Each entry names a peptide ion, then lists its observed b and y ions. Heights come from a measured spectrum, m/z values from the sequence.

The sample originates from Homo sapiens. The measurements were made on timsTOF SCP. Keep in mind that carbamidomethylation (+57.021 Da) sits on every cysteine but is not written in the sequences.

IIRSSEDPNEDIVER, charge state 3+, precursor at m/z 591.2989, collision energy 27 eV
-----
• 304.1616: 53 "y2+"
• 380.6954: 41 "y6++"
• 383.2765: 36 "b3+"
• 401.2087: 37 "b7++"
• 403.2299: 100 "y3+"
• 437.7169: 31 "y7++"
• 449.7351: 47 "b8++"
• 470.3085: 35 "b4+"
• 486.2433: 74 "y8++"
• 506.7565: 31 "b9++"
• 516.3140: 81 "y4+"
• 543.7567: 51 "y9++"
• 557.3406: 22 "b5+"
• 571.2778: 47 "b10++"
• 628.7913: 94 "b11++"
• 631.3409: 68 "y5+"
• 685.3333: 26 "b12++"
• 686.3832: 48 "b6+"
• 760.3835: 60 "y6+"
• 773.3606: 23 "y13++"
• 799.3889: 13 "b14++"
• 801.4101: 63 "b7+"
• 829.9026: 17 "y14++"
• 874.4265: 20 "y7+"
• 898.4629: 25 "b8+"
• 971.4792: 20 "y8+"
• 1012.5058: 39 "b9+"
• 1256.5753: 17 "b11+"
-----

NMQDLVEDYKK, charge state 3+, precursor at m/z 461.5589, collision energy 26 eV
-----
• 275.2078: 39 "y2+"
• 277.1526: 61 "y4++"
• 374.1493: 55 "b3+"
• 391.2082: 50 "y6++"
• 438.2711: 37 "y3+"
• 447.7502: 41 "y7++"
• 489.1762: 48 "b4+"
• 505.2637: 50 "y8++"
• 553.2980: 9 "y4+"
• 602.2603: 20 "b5+"
• 634.8132: 73 "y10++"
• 682.3406: 100 "y5+"
• 701.3287: 38 "b6+"
• 781.4091: 14 "y6+"
• 894.4931: 18 "y7+"
-----

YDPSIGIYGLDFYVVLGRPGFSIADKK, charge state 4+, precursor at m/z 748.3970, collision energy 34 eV
-----
• 275.2078: 46 "y2+"
• 279.0975: 77 "b2+"
• 463.1823: 63 "b4+"
• 559.8195: 68 "y10++"
• 576.2664: 42 "b5+"
• 588.3302: 48 "y11++"
• 633.2878: 48 "b6+"
• 644.8723: 66 "y12++"
• 694.4064: 100 "y13++"
• 743.9407: 73 "y14++"
• 746.3719: 39 "b7+"
• 825.4723: 63 "y15++"
• 899.0065: 85 "y16++"
• 909.4352: 28 "b8+"
• 966.4567: 22 "b9+"
• 1041.5728: 28 "y19++"
• 1063.5515: 26 "b19++"
• 1079.5408: 35 "b10+"
• 1194.5677: 13 "b11+"
• 1504.6995: 28 "b13+"
-----

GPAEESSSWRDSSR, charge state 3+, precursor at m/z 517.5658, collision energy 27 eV
-----
• 226.1186: 21 "b3+"
• 349.1830: 22 "y3+"
• 355.1612: 32 "b4+"
• 403.6988: 25 "y6++"
• 447.2148: 18 "y7++"
• 464.2100: 27 "y4+"
• 484.2038: 20 "b5+"
• 490.7309: 21 "y8++"
• 534.2469: 100 "y9++"
• 598.7682: 44 "y10++"
• 601.7573: 26 "b11++"
• 663.2895: 60 "y11++"
• 698.8080: 54 "y12++"
• 806.3904: 12 "y6+"
-----

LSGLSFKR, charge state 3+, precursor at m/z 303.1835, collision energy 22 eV
-----
• 303.2139: 40 "y2+"
• 371.2289: 50 "b4+"
• 397.7296: 44 "y7++"
• 450.2823: 54 "y3+"
• 537.3143: 100 "y4+"
• 650.3984: 21 "y5+"
• 707.4199: 50 "y6+"
-----

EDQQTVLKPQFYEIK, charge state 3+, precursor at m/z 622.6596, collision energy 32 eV
-----
• 260.1969: 40 "y2+"
• 373.1354: 40 "b3+"
• 389.2395: 64 "y3+"
• 462.7449: 100 "y7++"
• 526.7924: 89 "y8++"
• 552.3028: 72 "y4+"
• 583.3344: 67 "y9++"
• 602.2416: 28 "b5+"
• 632.8687: 70 "y10++"
• 683.3925: 52 "y11++"
• 699.3712: 61 "y5+"
• 701.3101: 50 "b6+"
• 739.3698: 17 "b12++"
• 747.4218: 60 "y12++"
• 811.4510: 81 "y13++"
• 814.3941: 30 "b7+"
• 827.4298: 50 "y6+"
• 860.4330: 50 "b14++"
• 924.4825: 89 "y7+"
• 1165.6616: 54 "y9+"
• 1314.6688: 36 "b11+"
-----

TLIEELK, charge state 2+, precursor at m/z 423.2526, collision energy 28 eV
-----
• 260.1969: 28 "y2+"
• 328.2231: 12 "b3+"
• 389.2395: 22 "y3+"
• 457.2657: 20 "b4+"
• 518.2820: 22 "y4+"
• 631.3661: 100 "y5+"
• 744.4502: 21 "y6+"
-----

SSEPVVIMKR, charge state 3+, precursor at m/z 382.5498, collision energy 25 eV
-----
• 303.2139: 90 "y2+"
• 373.2413: 67 "y6++"
• 421.7677: 100 "y7++"
• 434.2544: 63 "y3+"
• 547.3384: 31 "y4+"
• 646.4069: 43 "y5+"
• 745.4753: 55 "y6+"
-----

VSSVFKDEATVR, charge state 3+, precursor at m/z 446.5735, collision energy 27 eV
-----
• 274.1397: 40 "b3+"
• 375.2350: 40 "y3+"
• 409.7220: 60 "y7++"
• 446.2722: 4 "y4+"
• 446.7242: 29 "b8++"
• 483.2562: 70 "y8++"
• 532.7904: 43 "y9++"
• 575.3148: 41 "y5+"
• 576.3064: 48 "y10++"
• 619.8224: 62 "y11++"
• 690.3417: 100 "y6+"
• 818.4366: 68 "y7+"
• 965.5051: 36 "y8+"
• 1064.5259: 24 "b10+"
-----

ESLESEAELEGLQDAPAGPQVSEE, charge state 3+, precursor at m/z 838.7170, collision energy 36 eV
-----
• 330.1660: 57 "b3+"
• 364.1350: 42 "y3+"
• 459.2086: 100 "b4+"
• 546.2406: 58 "b5+"
• 688.3148: 22 "y6+"
• 746.3203: 7 "b7+"
• 816.3734: 34 "y8+"
• 913.4261: 40 "y9+"
• 1227.5488: 56 "y12+"
-----

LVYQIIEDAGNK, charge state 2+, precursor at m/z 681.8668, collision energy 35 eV
-----
• 261.1557: 20 "y2+"
• 318.1772: 66 "y3+"
• 376.2231: 100 "b3+"
• 389.2143: 66 "y4+"
• 504.2412: 40 "y5+"
• 504.2816: 45 "b4+"
• 617.3657: 41 "b5+"
• 633.2839: 38 "y6+"
• 730.4498: 29 "b6+"
• 746.3679: 94 "y7+"
• 859.4520: 40 "y8+"
• 859.4924: 46 "b7+"
• 987.5106: 18 "y9+"
• 1150.5739: 78 "y10+"
-----

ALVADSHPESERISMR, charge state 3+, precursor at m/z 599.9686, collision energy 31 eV
-----
• 284.1969: 51 "b3+"
• 331.6920: 68 "y5++"
• 355.2340: 38 "b4+"
• 393.1915: 31 "y3+"
• 396.2133: 28 "y6++"
• 439.7293: 73 "y7++"
• 470.2609: 23 "b5+"
• 504.2433: 43 "b10++"
• 506.2755: 18 "y4+"
• 552.7770: 21 "y9++"
• 621.3064: 71 "y10++"
• 662.3766: 24 "y5+"
• 664.8224: 53 "y11++"
• 694.3519: 47 "b7+"
• 703.3572: 11 "b13++"
• 722.3359: 53 "y12++"
• 757.8544: 100 "y13++"
• 807.3887: 88 "y14++"
• 812.3934: 11 "b15++"
• 863.9307: 32 "y15++"
• 1007.4792: 22 "b10+"
-----

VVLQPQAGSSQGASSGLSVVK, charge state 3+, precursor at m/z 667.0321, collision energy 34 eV
-----
• 432.2816: 100 "y4+"
• 440.2867: 48 "b4+"
• 516.7878: 88 "y11++"
• 560.3038: 62 "y12++"
• 602.3872: 45 "y6+"
• 667.8492: 94 "y15++"
• 689.4192: 43 "y7+"
• 736.4352: 42 "b7+"
• 776.4512: 15 "y8+"
• 780.4048: 60 "y17++"
• 793.4567: 46 "b8+"
• 880.4887: 55 "b9+"
• 904.5098: 39 "y10+"
-----